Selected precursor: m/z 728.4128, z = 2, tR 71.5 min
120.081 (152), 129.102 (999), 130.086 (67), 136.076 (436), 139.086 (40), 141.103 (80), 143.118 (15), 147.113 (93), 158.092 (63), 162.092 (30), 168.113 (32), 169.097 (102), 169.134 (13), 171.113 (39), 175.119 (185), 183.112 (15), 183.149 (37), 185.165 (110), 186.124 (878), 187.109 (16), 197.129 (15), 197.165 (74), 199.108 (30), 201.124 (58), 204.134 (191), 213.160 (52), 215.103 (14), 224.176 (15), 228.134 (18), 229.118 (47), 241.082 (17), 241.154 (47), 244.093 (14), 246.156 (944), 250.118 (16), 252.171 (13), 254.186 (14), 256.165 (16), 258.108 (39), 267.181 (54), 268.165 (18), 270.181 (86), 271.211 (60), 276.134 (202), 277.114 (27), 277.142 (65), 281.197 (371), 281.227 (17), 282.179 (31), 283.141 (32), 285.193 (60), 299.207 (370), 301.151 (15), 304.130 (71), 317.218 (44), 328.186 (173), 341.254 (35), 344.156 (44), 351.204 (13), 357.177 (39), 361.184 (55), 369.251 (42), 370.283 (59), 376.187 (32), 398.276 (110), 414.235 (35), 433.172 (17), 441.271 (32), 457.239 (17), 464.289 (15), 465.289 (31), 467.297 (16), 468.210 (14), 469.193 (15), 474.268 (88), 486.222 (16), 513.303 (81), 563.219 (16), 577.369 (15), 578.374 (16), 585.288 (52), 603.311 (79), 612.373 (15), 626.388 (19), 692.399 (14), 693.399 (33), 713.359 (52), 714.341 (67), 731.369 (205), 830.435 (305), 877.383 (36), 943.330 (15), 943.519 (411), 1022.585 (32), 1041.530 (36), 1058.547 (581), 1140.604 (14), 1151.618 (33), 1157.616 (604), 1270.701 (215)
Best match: GKIVDLVQELDAR
Conf.: confident
Mods: none; Error: +1.2 ppm; Explained intensity: 65%; Measured neutral mass: 1454.811 Da; Residues whose order the peaks leave open: G1-K2
Fragment assignments:
- 158.092: y1-NH3
- 168.113: b2-H2O
- 169.097: b2-NH3
- 175.119: y1
- 185.165: int. IV-CO
- 186.124: b2
- 187.109: int. VD-CO
- 201.124: int. DL-CO
- 213.160: int. IV
- 215.103: int. VD
- 228.134: int. VQ
- 229.118: int. DL
- 246.156: y2
- 258.108: int. QE
- 271.211: a3
- 281.197: b3-H2O
- 282.179: b3-NH3
- 299.207: b3
- 328.186: int. IVD
- 341.254: int. KIV
- 344.156: y3-NH3
- 357.177: int. VQE
- 361.184: y3
- 370.283: a4
- 398.276: b4
- 441.271: int. IVDL
- 457.239: y4-NH3
- 474.268: y4
- 486.222: int. QELD
- 513.303: b5
- 603.311: y5
- 626.388: b6
- 713.359: y6-H2O
- 714.341: y6-NH3
- 731.369: y6
- 830.435: y7
- 943.519: y8
- 1041.530: y9-NH3
- 1058.547: y9
- 1157.616: y10
- 1270.701: y11

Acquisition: Enzyme used for proteolysis: trypsin. Spectra were acquired on Q Exactive.